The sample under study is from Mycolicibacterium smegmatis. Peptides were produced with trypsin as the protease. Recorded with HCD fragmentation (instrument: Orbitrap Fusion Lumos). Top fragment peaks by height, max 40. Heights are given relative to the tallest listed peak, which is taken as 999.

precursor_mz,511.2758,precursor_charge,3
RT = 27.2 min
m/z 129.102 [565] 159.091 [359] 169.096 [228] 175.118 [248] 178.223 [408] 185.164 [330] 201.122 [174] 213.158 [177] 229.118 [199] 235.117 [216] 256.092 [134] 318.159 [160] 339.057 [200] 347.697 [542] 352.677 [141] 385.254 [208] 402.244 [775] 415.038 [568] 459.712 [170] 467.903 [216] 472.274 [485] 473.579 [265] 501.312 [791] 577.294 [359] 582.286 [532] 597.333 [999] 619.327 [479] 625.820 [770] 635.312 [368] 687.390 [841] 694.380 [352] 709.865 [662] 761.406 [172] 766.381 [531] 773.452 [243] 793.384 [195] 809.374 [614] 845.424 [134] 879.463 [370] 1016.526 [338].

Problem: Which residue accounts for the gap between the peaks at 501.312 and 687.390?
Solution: The spacing comes out at 186.078. That corresponds to tryptophan (W), residue mass 186.079.

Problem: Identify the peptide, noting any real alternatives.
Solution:
1) LPAPHGGSQWVQVR (prob. 99%)

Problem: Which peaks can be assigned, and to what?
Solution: 175.118 = y1, 402.244 = y3, 501.312 = y4, 687.390 = y5, 1016.526 = y9, 577.294 = y10++, 625.820 = y11++, 709.865 = y13++, 473.579 = y13+++, 845.424 = b9, 159.091 = imm. W